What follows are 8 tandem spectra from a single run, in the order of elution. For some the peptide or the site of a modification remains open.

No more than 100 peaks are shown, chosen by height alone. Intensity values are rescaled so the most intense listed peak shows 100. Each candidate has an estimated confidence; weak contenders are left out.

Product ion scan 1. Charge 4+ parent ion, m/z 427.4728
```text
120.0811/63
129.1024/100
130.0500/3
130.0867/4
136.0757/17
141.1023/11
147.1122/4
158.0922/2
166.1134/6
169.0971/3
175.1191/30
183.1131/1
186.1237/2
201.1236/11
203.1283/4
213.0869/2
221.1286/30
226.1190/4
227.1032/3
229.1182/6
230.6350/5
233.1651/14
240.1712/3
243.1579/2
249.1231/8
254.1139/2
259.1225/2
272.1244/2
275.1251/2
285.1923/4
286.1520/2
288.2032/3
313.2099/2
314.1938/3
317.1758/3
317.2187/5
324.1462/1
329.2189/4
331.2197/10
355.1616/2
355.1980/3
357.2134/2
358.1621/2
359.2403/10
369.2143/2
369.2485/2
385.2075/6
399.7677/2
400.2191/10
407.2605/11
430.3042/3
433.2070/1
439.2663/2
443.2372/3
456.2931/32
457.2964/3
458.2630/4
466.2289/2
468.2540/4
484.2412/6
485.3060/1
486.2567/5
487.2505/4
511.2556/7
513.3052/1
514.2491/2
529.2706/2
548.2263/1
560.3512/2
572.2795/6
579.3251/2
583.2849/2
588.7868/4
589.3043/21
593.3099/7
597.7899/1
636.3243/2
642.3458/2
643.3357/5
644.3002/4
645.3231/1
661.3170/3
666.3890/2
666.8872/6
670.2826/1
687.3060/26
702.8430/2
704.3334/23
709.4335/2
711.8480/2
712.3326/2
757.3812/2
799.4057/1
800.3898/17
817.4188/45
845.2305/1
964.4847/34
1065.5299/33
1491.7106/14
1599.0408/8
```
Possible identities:
- (+57.02)-VKDLETFLDEERR (70%)
Ions assigned:
120.0811: immonium F
129.1024: a1
158.0922: y1-NH3
166.1134: y2(2+)
175.1191: y1
201.1236: internal DL-CO
221.1286: internal TF-CO
229.1182: internal DL
230.6350: y3(2+)
249.1231: internal TF
285.1923: b2
286.1520: y4-H2O(2+)
313.2099: y2-H2O
314.1938: y2-NH3
331.2197: y2
357.2134: internal KDL
358.1621: internal DLE
400.2191: b3
443.2372: y3-NH3
485.3060: a4
486.2567: internal KDLE
513.3052: b4
572.2795: y4-NH3
588.7868: y9-H2O(2+)
589.3043: y4
597.7899: y9(2+)
642.3458: b5
645.3231: y10-H2O(2+)
687.3060: y5-NH3
702.8430: y11-H2O(2+)
704.3334: y5
711.8480: y11(2+)
799.4057: y6-H2O
800.3898: y6-NH3
817.4188: y6
964.4847: y7
1065.5299: y8

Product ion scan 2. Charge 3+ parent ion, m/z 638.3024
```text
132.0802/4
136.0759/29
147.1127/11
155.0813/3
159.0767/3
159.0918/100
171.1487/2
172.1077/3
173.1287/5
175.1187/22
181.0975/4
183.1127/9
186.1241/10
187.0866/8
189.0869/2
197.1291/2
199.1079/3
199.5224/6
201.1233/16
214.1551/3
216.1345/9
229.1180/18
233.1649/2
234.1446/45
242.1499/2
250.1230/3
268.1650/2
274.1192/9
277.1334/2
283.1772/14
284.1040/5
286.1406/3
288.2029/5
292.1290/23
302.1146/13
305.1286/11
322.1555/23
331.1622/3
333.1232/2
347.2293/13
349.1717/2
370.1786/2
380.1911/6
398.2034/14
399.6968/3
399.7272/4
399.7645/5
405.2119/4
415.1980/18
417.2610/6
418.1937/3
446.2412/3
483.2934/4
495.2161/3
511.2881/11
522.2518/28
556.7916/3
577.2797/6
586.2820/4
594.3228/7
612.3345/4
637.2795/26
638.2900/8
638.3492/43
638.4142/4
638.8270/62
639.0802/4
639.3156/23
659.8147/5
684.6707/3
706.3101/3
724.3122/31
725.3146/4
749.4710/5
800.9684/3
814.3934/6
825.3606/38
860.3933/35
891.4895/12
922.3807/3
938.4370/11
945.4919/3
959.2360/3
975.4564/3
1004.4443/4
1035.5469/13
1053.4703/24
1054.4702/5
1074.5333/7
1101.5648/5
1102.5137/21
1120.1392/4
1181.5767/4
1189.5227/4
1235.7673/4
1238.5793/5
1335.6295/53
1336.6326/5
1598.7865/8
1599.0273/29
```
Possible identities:
- IDWYPGKDLTSN(+0.98)SSNSK (65%)
- IDWYPGKDLTSNSSN(+0.98)SK (30%)
These differ only in where the modification sits.
Ions assigned, taking the likeliest candidate:
136.0759: immonium Y
147.1127: y1
155.0813: internal PG
159.0918: immonium W
186.1241: internal GK
189.0869: internal TS
201.1233: a2
216.1345: y2-H2O
229.1180: b2
234.1446: y2
274.1192: internal DW-CO
283.1772: internal PGK
302.1146: internal DW
331.1622: y3-NH3
398.2034: internal PGKD
415.1980: b3
418.1937: y4-NH3
446.2412: internal YPGK
511.2881: internal PGKDL
522.2518: y5
612.3345: internal PGKDLT
659.8147: y13-NH3(2+)
724.3122: y7
725.3146: y7 M+1
825.3606: y8
938.4370: y9
975.4564: b8
1053.4703: y10
1054.4702: y10 M+1
1238.5793: y12
1335.6295: y13
1336.6326: y13 M+1

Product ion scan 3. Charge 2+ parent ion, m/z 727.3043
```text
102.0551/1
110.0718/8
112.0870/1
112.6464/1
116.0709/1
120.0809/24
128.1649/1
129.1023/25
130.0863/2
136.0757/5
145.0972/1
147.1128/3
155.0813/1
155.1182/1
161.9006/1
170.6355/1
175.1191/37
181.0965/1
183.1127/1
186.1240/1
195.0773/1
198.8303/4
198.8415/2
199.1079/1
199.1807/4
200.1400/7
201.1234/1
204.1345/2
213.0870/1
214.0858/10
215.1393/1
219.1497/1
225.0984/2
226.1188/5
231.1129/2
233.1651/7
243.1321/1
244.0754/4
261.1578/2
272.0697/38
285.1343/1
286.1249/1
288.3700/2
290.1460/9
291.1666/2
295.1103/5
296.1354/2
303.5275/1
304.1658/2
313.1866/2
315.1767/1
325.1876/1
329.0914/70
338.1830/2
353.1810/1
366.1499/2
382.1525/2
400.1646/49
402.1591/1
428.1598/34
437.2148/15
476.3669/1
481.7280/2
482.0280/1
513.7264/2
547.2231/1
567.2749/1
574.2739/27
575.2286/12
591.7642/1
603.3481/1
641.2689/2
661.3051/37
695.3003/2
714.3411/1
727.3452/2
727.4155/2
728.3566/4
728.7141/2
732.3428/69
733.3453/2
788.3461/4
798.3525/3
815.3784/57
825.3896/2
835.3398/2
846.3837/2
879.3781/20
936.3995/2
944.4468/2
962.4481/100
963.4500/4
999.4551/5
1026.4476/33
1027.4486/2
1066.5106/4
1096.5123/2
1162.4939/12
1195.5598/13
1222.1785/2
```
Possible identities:
- C(+39.99)GAGVFM(+15.99)ASHFDR (70%)
Ions assigned:
110.0718: immonium H
112.0870: immonium R-NH3
120.0809: immonium F
175.1191: y1
225.0984: internal SH
244.0754: a3
272.0697: b3
285.1343: internal HF
290.1460: y2
295.1103: internal FM(+15.99)
296.1354: internal ASH
304.1658: internal GVF
329.0914: b4
366.1499: internal FM(+15.99)A
400.1646: a5
428.1598: b5
437.2148: y3
481.7280: y8-CH4SO(2+)
513.7264: y8(2+)
574.2739: y4
575.2286: b6
661.3051: y5
695.3003: prec-CH4SO(2+)
732.3428: y6
733.3453: y6 M+1
815.3784: y7-CH4SO
879.3781: y7
962.4481: y8-CH4SO
963.4500: y8-CH4SO M+1
1026.4476: y8
1027.4486: y8 M+1

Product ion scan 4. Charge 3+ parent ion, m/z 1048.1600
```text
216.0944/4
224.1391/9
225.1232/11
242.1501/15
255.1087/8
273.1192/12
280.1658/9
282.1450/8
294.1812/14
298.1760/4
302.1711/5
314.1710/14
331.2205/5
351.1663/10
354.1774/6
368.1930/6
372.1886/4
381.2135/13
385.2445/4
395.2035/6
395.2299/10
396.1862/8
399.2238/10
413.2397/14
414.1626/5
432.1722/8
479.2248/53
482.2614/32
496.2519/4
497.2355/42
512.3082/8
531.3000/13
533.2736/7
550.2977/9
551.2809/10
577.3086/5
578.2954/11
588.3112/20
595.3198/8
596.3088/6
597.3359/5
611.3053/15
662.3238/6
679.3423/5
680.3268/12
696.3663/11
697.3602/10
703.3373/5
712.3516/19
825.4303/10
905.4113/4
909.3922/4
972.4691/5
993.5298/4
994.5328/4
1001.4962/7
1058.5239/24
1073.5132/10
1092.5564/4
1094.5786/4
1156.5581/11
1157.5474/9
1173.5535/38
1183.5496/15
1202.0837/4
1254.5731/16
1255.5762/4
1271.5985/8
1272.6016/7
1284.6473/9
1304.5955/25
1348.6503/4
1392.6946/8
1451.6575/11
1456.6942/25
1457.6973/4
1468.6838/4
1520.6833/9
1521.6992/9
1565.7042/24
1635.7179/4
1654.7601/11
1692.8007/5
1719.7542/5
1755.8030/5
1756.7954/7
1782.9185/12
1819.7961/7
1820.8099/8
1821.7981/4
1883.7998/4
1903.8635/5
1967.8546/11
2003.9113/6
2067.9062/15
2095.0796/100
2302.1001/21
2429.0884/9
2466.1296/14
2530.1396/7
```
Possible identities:
- QIGNTVTPTVTFTM(+15.99)DGDKM(+31.99)TMLTESTFK (15%)
- QIGNTVTPTVTFTM(+15.99)DGDKMTM(+31.99)LTESTFK (15%)
- QIGNTVTPTVTFTMDGDKM(+31.99)TM(+15.99)LTESTFK (10%)
These differ only in where the modification sits.
Ions assigned, taking the likeliest candidate:
224.1391: b2-H2O
225.1232: b2-NH3
242.1501: b2
255.1087: internal GNT-H2O
273.1192: internal GNT
280.1658: internal VTP-H2O
282.1450: b3-NH3
294.1812: y2
298.1760: internal VTP
302.1711: internal TVT
372.1886: internal GNTV
395.2035: b4-H2O
395.2299: y3
396.1862: b4-NH3
399.2238: internal TVTP
482.2614: y4
496.2519: b5-H2O
497.2355: b5-NH3
595.3198: b6-H2O
596.3088: b6-NH3
611.3053: y5
696.3663: b7-H2O
712.3516: y6
825.4303: y7
993.5298: b10-H2O
994.5328: b10-H2O M+1
1094.5786: b11-H2O
1348.6503: y11
1520.6833: y13
1521.6992: y13 M+1
1635.7179: y14
1883.7998: y16
2429.0884: y21
2466.1296: y22-CH4SO
2530.1396: y22

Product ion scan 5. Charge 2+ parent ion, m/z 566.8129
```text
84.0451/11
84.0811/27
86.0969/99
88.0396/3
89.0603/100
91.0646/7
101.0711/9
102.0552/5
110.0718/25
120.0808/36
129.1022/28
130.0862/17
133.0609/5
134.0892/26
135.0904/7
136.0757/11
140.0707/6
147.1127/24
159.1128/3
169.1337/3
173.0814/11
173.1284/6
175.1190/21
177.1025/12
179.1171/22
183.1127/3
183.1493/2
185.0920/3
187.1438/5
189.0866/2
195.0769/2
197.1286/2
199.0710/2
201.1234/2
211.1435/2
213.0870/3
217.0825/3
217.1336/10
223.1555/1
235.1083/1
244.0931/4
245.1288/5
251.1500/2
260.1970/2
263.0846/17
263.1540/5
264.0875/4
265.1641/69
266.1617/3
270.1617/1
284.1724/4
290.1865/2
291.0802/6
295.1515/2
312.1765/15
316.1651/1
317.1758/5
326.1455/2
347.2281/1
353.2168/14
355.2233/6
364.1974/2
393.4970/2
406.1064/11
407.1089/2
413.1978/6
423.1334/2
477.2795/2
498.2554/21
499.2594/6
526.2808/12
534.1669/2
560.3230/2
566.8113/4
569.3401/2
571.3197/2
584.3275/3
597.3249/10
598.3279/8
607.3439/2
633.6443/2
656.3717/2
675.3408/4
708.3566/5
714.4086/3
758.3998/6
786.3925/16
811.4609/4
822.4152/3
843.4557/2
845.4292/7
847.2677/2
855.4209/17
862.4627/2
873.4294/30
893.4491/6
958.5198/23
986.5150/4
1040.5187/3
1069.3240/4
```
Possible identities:
- C(+39.99)LRIPYSIK (70%)
Ions assigned:
84.0811: immonium K-NH3
86.0969: immonium L/I
129.1022: y1-H2O
130.0862: y1-NH3
136.0757: immonium Y
147.1127: y1
260.1970: y2
347.2281: y3
413.1978: b3
526.2808: b4
566.8113: prec(2+)
607.3439: y5
758.3998: a6
786.3925: b6
845.4292: a7
855.4209: b7-H2O
873.4294: b7
958.5198: a8
986.5150: b8

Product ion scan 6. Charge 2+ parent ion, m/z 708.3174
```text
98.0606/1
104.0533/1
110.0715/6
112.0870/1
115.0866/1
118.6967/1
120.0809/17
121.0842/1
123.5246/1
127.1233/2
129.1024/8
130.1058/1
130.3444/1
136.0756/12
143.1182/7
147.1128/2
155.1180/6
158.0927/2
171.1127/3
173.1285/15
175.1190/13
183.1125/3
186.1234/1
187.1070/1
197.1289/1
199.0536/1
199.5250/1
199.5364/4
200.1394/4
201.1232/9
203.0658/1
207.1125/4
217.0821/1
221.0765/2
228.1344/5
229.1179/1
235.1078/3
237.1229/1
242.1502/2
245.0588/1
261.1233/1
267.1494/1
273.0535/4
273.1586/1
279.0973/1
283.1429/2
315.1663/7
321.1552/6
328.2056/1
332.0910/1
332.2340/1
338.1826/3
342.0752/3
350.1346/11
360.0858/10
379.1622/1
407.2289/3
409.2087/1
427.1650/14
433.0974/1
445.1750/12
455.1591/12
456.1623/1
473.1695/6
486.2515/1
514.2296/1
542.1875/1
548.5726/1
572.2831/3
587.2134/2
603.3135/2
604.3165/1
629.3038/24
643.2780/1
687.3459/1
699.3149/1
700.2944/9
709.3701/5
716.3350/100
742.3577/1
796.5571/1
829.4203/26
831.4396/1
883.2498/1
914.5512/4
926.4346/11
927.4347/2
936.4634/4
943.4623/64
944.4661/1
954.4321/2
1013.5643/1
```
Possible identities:
- C(+39.99)ESINISGSFYR (75%)
Ions assigned:
112.0870: immonium R-NH3
120.0809: immonium F
121.0842: immonium F M+1
136.0756: immonium Y
158.0927: y1-NH3
173.1285: internal SI-CO
175.1190: y1
183.1125: internal SI-H2O
200.1394: internal IN-CO
201.1232: internal SI
207.1125: internal SF-CO
217.0821: internal ES
228.1344: internal IN
235.1078: internal SF
245.0588: a2
273.0535: b2
315.1663: internal SIN
321.1552: y2-NH3
332.0910: a3
338.1826: y2
342.0752: b3-H2O
360.0858: b3
379.1622: internal SGSF
445.1750: a4
455.1591: b4-H2O
456.1623: b4-H2O M+1
473.1695: b4
572.2831: y4
587.2134: b5
629.3038: y5
699.3149: prec-H2O(2+)
700.2944: b6
716.3350: y6
829.4203: y7
926.4346: y8-NH3
927.4347: y8-NH3 M+1
943.4623: y8
944.4661: y8 M+1

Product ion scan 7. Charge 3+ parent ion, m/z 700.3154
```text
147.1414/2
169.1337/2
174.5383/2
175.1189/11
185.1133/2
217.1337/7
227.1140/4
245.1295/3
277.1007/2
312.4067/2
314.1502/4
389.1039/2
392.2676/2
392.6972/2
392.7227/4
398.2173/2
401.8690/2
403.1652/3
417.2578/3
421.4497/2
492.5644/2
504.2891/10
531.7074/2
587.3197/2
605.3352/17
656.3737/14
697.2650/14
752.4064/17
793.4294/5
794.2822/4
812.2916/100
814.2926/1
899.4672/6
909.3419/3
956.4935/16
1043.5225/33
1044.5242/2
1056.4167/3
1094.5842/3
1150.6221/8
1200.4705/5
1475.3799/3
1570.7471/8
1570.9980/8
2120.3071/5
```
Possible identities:
- M(+15.99)FFGTD(-18.01)DPFSGFFTSGGKR (35%)
- M(+15.99)FFGT(-18.01)DDPFSGFFTSGGKR (25%)
- M(+15.99)FFGTDD(-18.01)PFSGFFTSGGKR (25%)
These differ only in where the modification sits.
Ions assigned, taking the likeliest candidate:
175.1189: y1
217.1337: internal PF-CO
245.1295: internal PF
277.1007: b2-H2O
417.2578: y4
504.2891: y5
587.3197: y6-H2O
605.3352: y6
697.2650: b6
752.4064: y7
794.2822: b7-H2O
812.2916: b7
899.4672: y8
909.3419: b8
956.4935: y9
1043.5225: y10
1044.5242: y10 M+1
1056.4167: b9
1200.4705: b11

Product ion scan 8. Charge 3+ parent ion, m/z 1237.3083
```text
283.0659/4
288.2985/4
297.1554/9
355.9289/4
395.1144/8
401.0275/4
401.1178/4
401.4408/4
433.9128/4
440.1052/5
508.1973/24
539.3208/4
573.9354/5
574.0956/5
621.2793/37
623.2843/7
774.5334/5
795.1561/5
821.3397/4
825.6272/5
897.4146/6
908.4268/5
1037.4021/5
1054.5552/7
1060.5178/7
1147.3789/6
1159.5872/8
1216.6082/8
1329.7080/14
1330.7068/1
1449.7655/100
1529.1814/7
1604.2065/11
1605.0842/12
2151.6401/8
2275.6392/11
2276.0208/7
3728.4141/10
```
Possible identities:
- C(+57.02)N(-17.03)HIIPTQLVGIDLTTGEAMIPAQVGVYDNFIVK (40%)
Ions assigned:
297.1554: internal PAQ
395.1144: b3
508.1973: b4
539.3208: internal PTQLV
621.2793: b5
1054.5552: y9
1060.5178: b9
1159.5872: b10
1216.6082: b11
1329.7080: b12
1330.7068: b12 M+1
1449.7655: y13

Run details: This one is from Schistosoma mansoni. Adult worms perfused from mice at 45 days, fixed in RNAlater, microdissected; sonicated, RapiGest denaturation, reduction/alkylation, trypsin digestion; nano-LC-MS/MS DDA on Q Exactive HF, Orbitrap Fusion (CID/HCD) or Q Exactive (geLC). Digestion: trypsin.